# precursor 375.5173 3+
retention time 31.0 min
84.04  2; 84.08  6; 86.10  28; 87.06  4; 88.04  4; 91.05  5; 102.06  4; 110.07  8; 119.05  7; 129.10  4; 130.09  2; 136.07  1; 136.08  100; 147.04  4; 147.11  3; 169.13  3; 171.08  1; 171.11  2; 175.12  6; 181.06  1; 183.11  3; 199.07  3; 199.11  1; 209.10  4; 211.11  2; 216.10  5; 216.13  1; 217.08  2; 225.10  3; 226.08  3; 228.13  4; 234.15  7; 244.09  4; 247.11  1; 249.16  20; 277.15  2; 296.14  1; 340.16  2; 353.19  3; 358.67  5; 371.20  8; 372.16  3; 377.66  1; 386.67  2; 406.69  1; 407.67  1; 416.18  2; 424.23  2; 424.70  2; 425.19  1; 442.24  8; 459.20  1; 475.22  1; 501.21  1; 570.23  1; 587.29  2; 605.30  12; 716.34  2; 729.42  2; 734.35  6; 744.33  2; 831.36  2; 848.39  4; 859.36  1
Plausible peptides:
- YLNEYAHSK (confidence 99%)
Mods: none | Molecular formula: C51H73N13O16 | Calculated mass: 1123.5298 Da | Precursor mass error: +0.2 ppm | Explained intensity: 81% | Protein: Alpha-glucosidase (susB, D8DXY7) | Residues: 407-415 | Taxon: Segatella baroniae
Assigned peaks:
imm E-H2O	84.04
imm K-NH3	84.08
imm L/I	86.10
imm N	87.06
imm E	102.06
imm H	110.07
y1-H2O	129.10
y1-NH3	130.09
imm Y	136.08
y1	147.11
internal-AH	209.10
internal-NE-CO	216.10
y2-H2O	216.13
internal-HS	225.10
internal-NE-H2O	226.08
internal-LN	228.13
y2	234.15
internal-NE	244.09
a2	249.16
b2	277.15
internal-AHS	296.14
y3-H2O	353.19
y6-H2O^2+	358.67
y3	371.20
y7-NH3^2+	416.18
y4-H2O	424.23
y7^2+	424.70
y4	442.24
internal-YAHS	459.20
internal-EYAH	501.21
y5-H2O	587.29
y5	605.30
y6-H2O	716.34
y6	734.35
y7-NH3	831.36
y7	848.39

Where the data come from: In terms of species, the sample is from Segatella baroniae B14. Experimental condition: strain: B14; material: cells; medium: M2-B. Protease for the digest: trypsin. Data were collected with HCD fragmentation on Q Exactive HF.